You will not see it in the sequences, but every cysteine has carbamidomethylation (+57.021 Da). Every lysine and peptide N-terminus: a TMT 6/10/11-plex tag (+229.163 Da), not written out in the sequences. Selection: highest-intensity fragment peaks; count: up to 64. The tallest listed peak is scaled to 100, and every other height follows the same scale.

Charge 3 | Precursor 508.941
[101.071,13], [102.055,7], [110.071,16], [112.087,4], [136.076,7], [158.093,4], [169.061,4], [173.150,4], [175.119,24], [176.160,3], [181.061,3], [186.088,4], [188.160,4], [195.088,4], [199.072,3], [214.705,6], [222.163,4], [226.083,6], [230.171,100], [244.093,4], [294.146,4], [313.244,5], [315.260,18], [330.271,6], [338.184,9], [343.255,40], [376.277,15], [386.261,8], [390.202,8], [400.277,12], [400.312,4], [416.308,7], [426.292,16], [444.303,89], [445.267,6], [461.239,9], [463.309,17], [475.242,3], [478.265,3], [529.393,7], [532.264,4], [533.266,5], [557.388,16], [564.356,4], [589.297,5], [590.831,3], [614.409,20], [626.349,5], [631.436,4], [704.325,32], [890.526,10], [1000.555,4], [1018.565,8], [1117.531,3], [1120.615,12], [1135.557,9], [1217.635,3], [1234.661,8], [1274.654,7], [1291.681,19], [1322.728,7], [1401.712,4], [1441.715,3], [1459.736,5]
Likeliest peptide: CAQDLGSTSK (probable)
Mods: only the fixed ones | Calculated monoisotopic mass: 1523.8019 Da | Bonds covered: 7 of 9 | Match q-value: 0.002 | Source protein: Talin-2 (TLN2, Q9Y4G6) | Position in protein: 1089-1098 | Species: Homo sapiens | Neutral mass: 1523.801 Da | Residues whose order the peaks leave open: L5-S7
Marked peaks:
[101.071,13] imm(Q), [102.055,7] unknown, [110.071,16] unknown, [112.087,4] unknown, [136.076,7] unknown, [158.093,4] unknown, [169.061,4] unknown, [173.150,4] unknown, [175.119,24] unknown, [176.160,3] unknown, [181.061,3] unknown, [186.088,4] unknown, [188.160,4] unknown, [195.088,4] unknown, [199.072,3] unknown, [214.705,6] unknown, [222.163,4] unknown, [226.083,6] unknown, [230.171,100] cleaved tag, [244.093,4] unknown, [294.146,4] unknown, [313.244,5] unknown, [315.260,18] unknown, [330.271,6] unknown, [338.184,9] unknown, [343.255,40] unknown, [376.277,15] y1, [386.261,8] unknown, [390.202,8] b1, [400.277,12] unknown, [400.312,4] unknown, [416.308,7] unknown, [426.292,16] unknown, [444.303,89] unknown, [445.267,6] unknown, [461.239,9] b2, [463.309,17] y2, [475.242,3] unknown, [478.265,3] unknown, [529.393,7] unknown, [532.264,4] unknown, [533.266,5] unknown, [557.388,16] unknown, [564.356,4] y3, [589.297,5] b3, [590.831,3] unknown, [614.409,20] unknown, [626.349,5] unknown, [631.436,4] unknown, [704.325,32] b4, [890.526,10] unknown, [1000.555,4] unknown, [1018.565,8] unknown, [1117.531,3] unknown, [1120.615,12] unknown, [1135.557,9] unknown, [1217.635,3] unknown, [1234.661,8] unknown, [1274.654,7] unknown, [1291.681,19] unknown, [1322.728,7] unknown, [1401.712,4] unknown, [1441.715,3] unknown, [1459.736,5] unknown

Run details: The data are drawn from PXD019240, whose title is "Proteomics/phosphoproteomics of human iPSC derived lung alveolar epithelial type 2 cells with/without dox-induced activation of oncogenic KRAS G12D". Material from Homo sapiens was analysed. Recorded for this sample: strain: iPSC line with NKX2-1 GFP and SFTPC tdTomato reporters; material: iPSC-derived alveolar epithelial type 2 cells; genotype: doxycycline-inducible KRAS G12D in AAVS1; extract: whole proteome; tmt mix: doxycycline vs vehicle. Digest: trypsin. The peptides were measured on Q Exactive HF-X. Fragments with a clear isotope pattern were recalculated as singly charged ions.